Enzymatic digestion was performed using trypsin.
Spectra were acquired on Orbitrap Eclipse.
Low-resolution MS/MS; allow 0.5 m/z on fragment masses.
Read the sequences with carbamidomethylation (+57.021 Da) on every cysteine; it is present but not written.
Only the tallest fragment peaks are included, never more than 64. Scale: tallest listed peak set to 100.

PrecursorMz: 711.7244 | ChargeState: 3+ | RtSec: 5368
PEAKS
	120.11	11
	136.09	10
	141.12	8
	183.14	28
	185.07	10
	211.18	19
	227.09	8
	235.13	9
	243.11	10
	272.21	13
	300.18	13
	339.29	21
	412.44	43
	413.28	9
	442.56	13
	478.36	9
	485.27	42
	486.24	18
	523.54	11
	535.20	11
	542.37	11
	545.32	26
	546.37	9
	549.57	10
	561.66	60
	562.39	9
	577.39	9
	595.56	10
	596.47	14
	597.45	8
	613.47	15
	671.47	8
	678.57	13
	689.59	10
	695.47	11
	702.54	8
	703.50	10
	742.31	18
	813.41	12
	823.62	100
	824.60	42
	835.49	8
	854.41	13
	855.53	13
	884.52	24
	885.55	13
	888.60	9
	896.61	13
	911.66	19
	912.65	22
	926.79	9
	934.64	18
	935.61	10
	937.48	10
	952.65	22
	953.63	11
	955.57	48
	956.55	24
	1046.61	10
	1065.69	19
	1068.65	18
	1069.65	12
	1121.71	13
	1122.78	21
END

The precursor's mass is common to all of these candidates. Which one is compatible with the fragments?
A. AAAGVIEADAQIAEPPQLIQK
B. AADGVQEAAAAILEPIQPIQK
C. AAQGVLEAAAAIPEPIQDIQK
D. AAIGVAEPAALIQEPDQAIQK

Best fit: B
b and y ions that find a matching peak: 3 for A, 14 for B, 3 for C and 2 for D.

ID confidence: 99%
Fragment matches:
- 485.27: y4
- 613.47: y5
- 823.62: y7
- 412.44: y7++
- 952.65: y8
- 1065.69: y9
- 542.37: b6
- 671.47: b7
- 813.41: b9
- 884.52: b10
- 955.57: b11
- 478.36: b11++
- 1068.65: b12
- 535.20: b12++
- 596.47: y5-NH3
- 934.64: y8-H2O
- 937.48: b11-H2O
- 695.47: b15-H2O++
- 486.24: y4 M+1
- 824.60: y7 M+1
- 885.55: b10 M+1
- 953.63: y8 M+1
- 956.55: b11 M+1
- 1069.65: b12 M+1